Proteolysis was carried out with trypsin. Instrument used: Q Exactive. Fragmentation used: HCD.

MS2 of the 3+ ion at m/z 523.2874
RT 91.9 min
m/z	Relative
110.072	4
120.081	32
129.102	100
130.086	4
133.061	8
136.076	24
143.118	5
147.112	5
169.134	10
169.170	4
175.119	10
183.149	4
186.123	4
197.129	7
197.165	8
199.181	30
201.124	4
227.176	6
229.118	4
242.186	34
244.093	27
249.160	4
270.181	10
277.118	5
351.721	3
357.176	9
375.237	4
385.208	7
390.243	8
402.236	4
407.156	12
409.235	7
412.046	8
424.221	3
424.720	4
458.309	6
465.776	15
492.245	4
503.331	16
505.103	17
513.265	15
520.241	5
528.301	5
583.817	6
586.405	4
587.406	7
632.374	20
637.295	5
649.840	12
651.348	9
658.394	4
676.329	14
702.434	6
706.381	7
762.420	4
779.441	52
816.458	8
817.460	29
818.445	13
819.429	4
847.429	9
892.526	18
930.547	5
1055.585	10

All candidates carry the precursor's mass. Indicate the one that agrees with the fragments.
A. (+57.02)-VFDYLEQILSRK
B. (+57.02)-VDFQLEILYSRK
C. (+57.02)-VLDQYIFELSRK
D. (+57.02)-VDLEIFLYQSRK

(+57.02)-VLDQYIFELSRK, candidate C.

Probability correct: 90%
Annotation: Imm-F (120.081); a_1 (129.102); y_1-NH3 (130.086); Imm-Y (136.076); y_1 (147.112); internal LS (201.124); internal LD (229.118); a_2 (242.186); internal DQ (244.093); b_2 (270.181); internal FE (277.118); internal LDQ (357.176); b_3 (385.208); y_3 (390.243); internal DQY (407.156); internal YIF (424.221); y_4 (503.331); b_4 (513.265); internal LDQY (520.241); y_8^2 (528.301); y_9-NH3^2 (583.817); y_5 (632.374); y_10^2 (649.840); b_5 (676.329); y_11^2 (706.381); y_6-NH3 (762.420); y_6 (779.441); y_7 (892.526); y_8 (1055.585)